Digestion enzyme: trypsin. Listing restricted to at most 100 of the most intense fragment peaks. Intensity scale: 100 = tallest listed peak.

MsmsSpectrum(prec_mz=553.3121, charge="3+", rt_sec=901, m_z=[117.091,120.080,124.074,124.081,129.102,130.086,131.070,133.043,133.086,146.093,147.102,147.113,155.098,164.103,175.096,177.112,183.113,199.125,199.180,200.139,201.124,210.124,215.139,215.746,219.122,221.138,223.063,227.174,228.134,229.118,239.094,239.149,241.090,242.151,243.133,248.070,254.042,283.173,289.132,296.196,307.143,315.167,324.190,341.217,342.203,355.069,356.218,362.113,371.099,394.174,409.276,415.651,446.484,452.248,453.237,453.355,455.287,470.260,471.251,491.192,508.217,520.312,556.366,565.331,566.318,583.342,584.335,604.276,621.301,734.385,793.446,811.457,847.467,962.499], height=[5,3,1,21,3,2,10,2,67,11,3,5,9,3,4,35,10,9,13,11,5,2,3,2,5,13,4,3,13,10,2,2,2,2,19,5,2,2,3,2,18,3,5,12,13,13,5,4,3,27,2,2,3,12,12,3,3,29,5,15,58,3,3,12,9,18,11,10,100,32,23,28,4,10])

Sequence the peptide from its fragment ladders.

Given a precursor m/z of 553.3121 and a charge of 3+, the neutral mass equals 1656.914 Da.

Starting from water plus a proton (19.018), the y series reads from the C-terminus:
y1 147.113: +128.095 = K
y2 307.143: +160.030 = C(+57.02)
y3 394.174: +87.031 = S
y4 508.217: +114.043 = N
y5 621.301: +113.084 = L/I
y6 734.385: +113.084 = L/I
y7 847.467: +113.082 = L/I
y8 962.499: +115.032 = D
MH+ - last y ion: 695.42 = a gap, not read here

b series, N-terminal end first, starting from the mass of a proton (1.007):
b2 228.134: +227.127 = a gap consistent with A + R, or L/I + N, or Q + V
b3 341.217: +113.083 = L/I
b4 470.260: +129.043 = E
b5 583.342: +113.082 = L/I
b7 811.457: +228.115 = a gap consistent with D + L/I, or E + V

Across the two ladders, b 583.342 to the complement of y 962.499: 113.09 = L/I

So far the sequence reads [227.127]LELLDLLLNSC(cam)K, with masses in place of the unread parts. I and L are not distinguished.

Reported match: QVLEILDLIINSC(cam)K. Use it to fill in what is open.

227.127 = QV (calculated 227.127)
Total: 1656.912 Da calculated, 1656.914 Da from the precursor.

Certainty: 99%
Peak assignments:
129.102 y1-H2O
130.086 y1-NH3
133.043 Imm-C(cam)
147.113 y1
199.180 int(IL-CO)
200.139 a2
201.124 int(LD-CO)
210.124 b2-H2O
215.139 int(LE-CO)
227.174 int(IL)
228.134 b2
229.118 int(LD)
243.133 int(LE)
248.070 int(SC(cam))
289.132 y2-H2O
307.143 y2
315.167 int(INS)
324.190 b3-NH3
341.217 b3
342.203 int(VLE)
356.218 int(LEI)
362.113 int(NSC(cam))
394.174 y3
452.248 b4-H2O
453.237 b4-NH3
455.287 int(VLEI)
470.260 b4
471.251 int(EILD)
491.192 y4-NH3
508.217 y4
565.331 b5-H2O
566.318 b5-NH3
583.342 b5
604.276 y5-NH3
621.301 y5
734.385 y6
793.446 b7-H2O
811.457 b7
847.467 y7
962.499 y8